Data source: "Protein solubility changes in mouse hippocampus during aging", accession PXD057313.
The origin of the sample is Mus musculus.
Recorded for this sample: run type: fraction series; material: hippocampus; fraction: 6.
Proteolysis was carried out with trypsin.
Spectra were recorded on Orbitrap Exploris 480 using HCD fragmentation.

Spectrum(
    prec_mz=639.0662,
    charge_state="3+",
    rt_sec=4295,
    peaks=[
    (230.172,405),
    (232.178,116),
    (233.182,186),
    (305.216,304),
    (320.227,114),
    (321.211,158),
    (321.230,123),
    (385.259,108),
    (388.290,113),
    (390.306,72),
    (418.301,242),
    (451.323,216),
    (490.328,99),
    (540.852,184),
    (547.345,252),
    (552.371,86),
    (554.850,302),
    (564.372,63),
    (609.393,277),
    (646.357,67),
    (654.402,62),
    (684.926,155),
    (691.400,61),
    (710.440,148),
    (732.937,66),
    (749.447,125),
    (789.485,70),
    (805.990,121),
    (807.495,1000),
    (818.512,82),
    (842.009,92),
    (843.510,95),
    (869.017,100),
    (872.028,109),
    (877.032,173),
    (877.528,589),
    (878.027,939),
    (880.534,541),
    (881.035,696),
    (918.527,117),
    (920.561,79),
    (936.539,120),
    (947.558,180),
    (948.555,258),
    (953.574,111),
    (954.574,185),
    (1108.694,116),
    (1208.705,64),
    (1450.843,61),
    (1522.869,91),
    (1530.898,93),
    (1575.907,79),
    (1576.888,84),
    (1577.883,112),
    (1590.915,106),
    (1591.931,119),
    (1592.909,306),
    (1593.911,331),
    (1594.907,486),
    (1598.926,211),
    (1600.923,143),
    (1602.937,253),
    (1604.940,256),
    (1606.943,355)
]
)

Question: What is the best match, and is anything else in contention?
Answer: (tmtpro)-LEK(tmtpro)EPTGTK(tmtpro) (99%)

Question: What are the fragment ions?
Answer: 305.216 cleaved tag, 390.306 a1, 418.301 b1, 451.323 y1, 490.328 b3²⁺, 547.345 b2, 552.371 y2, 554.850 b4²⁺, 609.393 y3, 684.926 y7²⁺, 691.400 int EK(tmtpro)E, 710.440 y4, 732.937 b8²⁺, 749.447 y8²⁺, 789.485 y5-H2O, 807.495 y5, 918.527 y6-H2O, 936.539 y6, 1108.694 b4